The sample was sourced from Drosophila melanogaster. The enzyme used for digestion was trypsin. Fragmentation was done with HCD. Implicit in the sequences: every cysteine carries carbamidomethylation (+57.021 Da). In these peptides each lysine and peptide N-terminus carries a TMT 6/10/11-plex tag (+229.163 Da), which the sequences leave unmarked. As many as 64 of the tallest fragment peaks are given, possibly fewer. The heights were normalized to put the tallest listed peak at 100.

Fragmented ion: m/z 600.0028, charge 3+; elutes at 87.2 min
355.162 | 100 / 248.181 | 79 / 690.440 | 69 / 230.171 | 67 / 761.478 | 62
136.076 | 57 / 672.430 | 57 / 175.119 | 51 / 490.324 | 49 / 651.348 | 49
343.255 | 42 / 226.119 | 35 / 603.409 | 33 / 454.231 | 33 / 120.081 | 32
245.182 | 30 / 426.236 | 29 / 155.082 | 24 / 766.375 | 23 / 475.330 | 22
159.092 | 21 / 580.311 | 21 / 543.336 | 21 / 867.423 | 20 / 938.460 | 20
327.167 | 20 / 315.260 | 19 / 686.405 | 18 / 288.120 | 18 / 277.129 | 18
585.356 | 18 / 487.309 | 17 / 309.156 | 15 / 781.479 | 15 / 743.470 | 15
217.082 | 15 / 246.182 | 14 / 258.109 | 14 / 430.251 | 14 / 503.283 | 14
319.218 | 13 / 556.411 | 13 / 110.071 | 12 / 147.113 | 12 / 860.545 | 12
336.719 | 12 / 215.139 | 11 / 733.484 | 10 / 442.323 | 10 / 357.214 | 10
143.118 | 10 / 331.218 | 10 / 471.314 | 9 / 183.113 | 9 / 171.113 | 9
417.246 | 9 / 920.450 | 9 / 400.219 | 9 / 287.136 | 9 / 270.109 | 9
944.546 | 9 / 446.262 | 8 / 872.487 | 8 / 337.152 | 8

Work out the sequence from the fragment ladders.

Charge 3+ and m/z 600.0028 put the neutral mass of the precursor at 1796.987 Da.

y ladder, starting at 19.018 for water plus a proton, read from the C-terminus:
y1 175.119: +156.101 = R
y3 417.246: +242.127 = perhaps E + L/I (order unknown)
y4 580.311: +163.065 = Y
y5 651.348: +71.037 = A
y6 766.375: +115.027 = D
y7 867.423: +101.048 = T
y8 938.460: +71.037 = A
Beyond the last y ion, up to the whole peptide (MH+): 859.53 = a gap that this step does not resolve

b ladder, read from the N-terminal end, beginning with a proton (1.007):
b1 343.255: +342.248 = L/I with the terminal +229.16
b2 490.324: +147.069 = F
b3 603.409: +113.085 = L/I
b4 690.440: +87.031 = S
b5 761.478: +71.038 = A
b6 860.545: +99.067 = V

Result: LFLSAVATDAY<242.127>R, incomplete where a mass is shown. I and L are not distinguished.

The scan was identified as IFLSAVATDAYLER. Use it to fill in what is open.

242.127 = LE (calculated 242.127)
Whole peptide: calculated 1796.988 Da, measured 1796.987.

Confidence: 0.99
Fragment ions:
120.081,imm. F
136.076,imm. Y
143.118,internal AV-CO
171.113,internal AV
175.119,y1
217.082,internal TD
230.171,whole tag
270.109,internal ATD-H2O
287.136,y2-NH3
288.120,internal ATD
315.260,a1
343.255,b1
400.219,y3-NH3
417.246,y3
490.324,b2
580.311,y4
603.409,b3
651.348,y5
672.430,b4-H2O
690.440,b4
733.484,a5
743.470,b5-H2O
761.478,b5
766.375,y6
860.545,b6
867.423,y7
920.450,y8-H2O
938.460,y8